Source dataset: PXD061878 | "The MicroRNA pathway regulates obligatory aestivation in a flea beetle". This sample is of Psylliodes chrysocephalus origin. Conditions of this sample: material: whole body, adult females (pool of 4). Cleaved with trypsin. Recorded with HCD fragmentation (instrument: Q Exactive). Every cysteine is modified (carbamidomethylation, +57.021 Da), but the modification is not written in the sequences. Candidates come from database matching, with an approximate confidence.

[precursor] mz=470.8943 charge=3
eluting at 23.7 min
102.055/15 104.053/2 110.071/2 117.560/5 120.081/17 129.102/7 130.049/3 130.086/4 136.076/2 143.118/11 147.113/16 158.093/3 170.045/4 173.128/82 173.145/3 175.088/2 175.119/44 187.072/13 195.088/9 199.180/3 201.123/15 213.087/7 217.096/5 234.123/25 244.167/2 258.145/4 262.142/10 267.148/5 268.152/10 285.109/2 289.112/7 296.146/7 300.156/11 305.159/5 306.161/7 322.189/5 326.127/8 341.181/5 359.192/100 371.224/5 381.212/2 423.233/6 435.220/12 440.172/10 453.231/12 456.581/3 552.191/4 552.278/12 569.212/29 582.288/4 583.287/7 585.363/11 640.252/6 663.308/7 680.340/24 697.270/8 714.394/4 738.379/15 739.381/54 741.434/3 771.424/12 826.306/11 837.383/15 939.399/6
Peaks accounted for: 359.192: y3, 569.212: b5, 147.113: y1, 102.055: imm E, 771.424: y7, 300.156: int GEL, 585.363: y5, 826.306: b8, 440.172: b4, 262.142: y2, 195.088: b2, 697.270: b7, 326.127: b3, 129.102: y1-H2O, 640.252: b6, 939.399: b9, 341.181: y3-H2O, 130.086: y1-NH3, 714.394: y6, 552.191: b5-NH3, 104.053: imm M, 110.071: imm H, 285.109: b5++
Peptide matches:
1) GHMNEAGELIPDK (confidence 99%)
Cleavages seen: 11 of 12; Protein's organism: Psylliodes chrysocephalus; Observed mass: 1409.661 Da
Probably co-isolated: SIGVSNFSK/2 at m/z 469.75, with 201.123: b2, 258.145: b3, 381.212: y3, 582.288: y5, 738.379: y7